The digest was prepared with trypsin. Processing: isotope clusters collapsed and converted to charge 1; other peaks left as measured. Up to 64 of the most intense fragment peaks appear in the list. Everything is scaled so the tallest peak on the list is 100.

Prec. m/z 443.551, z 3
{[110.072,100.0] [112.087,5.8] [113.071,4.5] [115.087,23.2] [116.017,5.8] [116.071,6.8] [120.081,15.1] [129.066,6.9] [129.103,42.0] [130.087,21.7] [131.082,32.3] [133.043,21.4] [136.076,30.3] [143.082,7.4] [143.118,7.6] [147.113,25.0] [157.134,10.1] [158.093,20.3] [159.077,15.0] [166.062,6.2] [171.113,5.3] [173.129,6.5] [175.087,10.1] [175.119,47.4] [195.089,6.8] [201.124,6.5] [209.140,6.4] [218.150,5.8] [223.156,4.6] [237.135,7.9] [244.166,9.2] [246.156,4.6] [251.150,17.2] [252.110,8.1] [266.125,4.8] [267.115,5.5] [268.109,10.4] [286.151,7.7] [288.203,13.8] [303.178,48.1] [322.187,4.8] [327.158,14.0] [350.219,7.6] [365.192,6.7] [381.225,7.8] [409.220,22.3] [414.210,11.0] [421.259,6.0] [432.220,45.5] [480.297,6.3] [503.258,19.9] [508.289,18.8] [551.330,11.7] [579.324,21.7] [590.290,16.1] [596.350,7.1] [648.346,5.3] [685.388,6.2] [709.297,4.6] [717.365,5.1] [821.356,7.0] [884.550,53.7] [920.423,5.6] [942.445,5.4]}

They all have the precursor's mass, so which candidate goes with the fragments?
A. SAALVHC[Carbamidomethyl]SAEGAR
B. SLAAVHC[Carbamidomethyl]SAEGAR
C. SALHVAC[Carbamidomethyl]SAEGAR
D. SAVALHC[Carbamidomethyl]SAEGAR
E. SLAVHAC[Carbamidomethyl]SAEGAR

Chosen: C (SALHVAC[Carbamidomethyl]SAEGAR).

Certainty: confident
Explained peaks: 110.07 is immonium H, 112.09 is immonium R-NH3, 129.07 is int. GA, 131.08 is a2, 133.04 is immonium C(cam), 143.12 is int. VA-CO, 158.09 is y1-NH3, 159.08 is b2, 171.11 is int. VA, 175.12 is y1, 209.14 is int. HV-CO, 223.16 is int. LH-CO, 237.14 is int. HV, 244.17 is a3, 246.16 is y2, 251.15 is int. LH, 286.15 is y3-NH3, 303.18 is y3, 322.19 is int. ALH, 350.22 is int. LHV, 381.23 is a4, 409.22 is b4, 414.21 is y4-H2O, 421.26 is int. ALHV, 432.22 is y4, 480.30 is a5, 503.26 is y5, 508.29 is b5, 551.33 is a6, 579.32 is b6, 590.29 is y6, 821.36 is y8, 920.42 is y9